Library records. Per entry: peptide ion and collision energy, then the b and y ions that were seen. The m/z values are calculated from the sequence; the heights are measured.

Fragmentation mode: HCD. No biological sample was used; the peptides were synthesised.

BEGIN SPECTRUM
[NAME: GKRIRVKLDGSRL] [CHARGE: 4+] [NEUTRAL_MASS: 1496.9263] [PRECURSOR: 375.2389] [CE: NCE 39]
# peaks
peak(132.102, 3) (y1)
peak(186.124, 5) (b2)
peak(280.196, 3) (b7^3+)
peak(288.203, 6) (y2)
peak(306.209, 33) (b5^2+)
peak(317.891, 3) (b8^3+)
peak(342.225, 4) (b3)
peak(355.743, 14) (b6^2+)
peak(375.235, 16) (y3)
peak(375.240, 16) (b10^3+)
peak(404.251, 3) (b11^3+)
peak(419.790, 40) (b7^2+)
peak(432.257, 100) (y4)
peak(455.309, 2) (b4)
peak(476.332, 2) (b8^2+)
peak(522.320, 1) (y9^2+)
peak(547.283, 19) (y5)
peak(710.478, 6) (b6)
END SPECTRUM

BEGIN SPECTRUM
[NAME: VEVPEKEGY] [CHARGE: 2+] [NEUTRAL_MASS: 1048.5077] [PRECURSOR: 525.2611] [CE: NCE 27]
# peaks
peak(182.081, 3) (y1)
peak(229.118, 83) (b2)
peak(239.103, 1) (y2)
peak(328.187, 17) (b3)
peak(361.671, 16) (y6^2+)
peak(411.206, 16) (y7^2+)
peak(425.239, 1) (b4)
peak(496.240, 4) (y4)
peak(625.283, 2) (y5)
peak(722.336, 100) (y6)
peak(811.420, 1) (b7)
peak(821.404, 36) (y7)
peak(868.441, 3) (b8)
peak(950.447, 4) (y8)
END SPECTRUM

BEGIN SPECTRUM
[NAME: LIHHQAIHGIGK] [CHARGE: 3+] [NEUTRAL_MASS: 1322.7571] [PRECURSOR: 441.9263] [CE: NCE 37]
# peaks
peak(147.113, 59) (y1)
peak(204.134, 100) (y2)
peak(251.150, 27) (b4^2+)
peak(315.180, 27) (b5^2+)
peak(364.234, 26) (b3)
peak(374.240, 60) (y4)
peak(480.772, 36) (y9^2+)
peak(511.299, 49) (y5)
peak(549.302, 24) (y10^2+)
peak(629.352, 21) (b5)
peak(695.420, 18) (y7)
peak(700.389, 30) (b6)
END SPECTRUM

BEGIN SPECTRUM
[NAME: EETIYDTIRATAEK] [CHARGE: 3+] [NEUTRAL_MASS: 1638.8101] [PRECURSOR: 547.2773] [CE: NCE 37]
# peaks
peak(147.113, 43) (y1)
peak(259.092, 11) (b2)
peak(276.155, 9) (y2)
peak(347.193, 7) (y3)
peak(360.140, 1) (b3)
peak(394.735, 1) (y7^2+)
peak(445.259, 27) (y8^2+)
peak(448.240, 6) (y4)
peak(502.772, 23) (y9^2+)
peak(519.277, 5) (y5)
peak(584.304, 100) (y10^2+)
peak(640.846, 13) (y11^2+)
peak(675.378, 8) (y6)
peak(691.370, 7) (y12^2+)
peak(755.891, 1) (y13^2+)
peak(788.462, 8) (y7)
peak(889.510, 21) (y8)
peak(1004.537, 28) (y9)
peak(1167.600, 30) (y10)
END SPECTRUM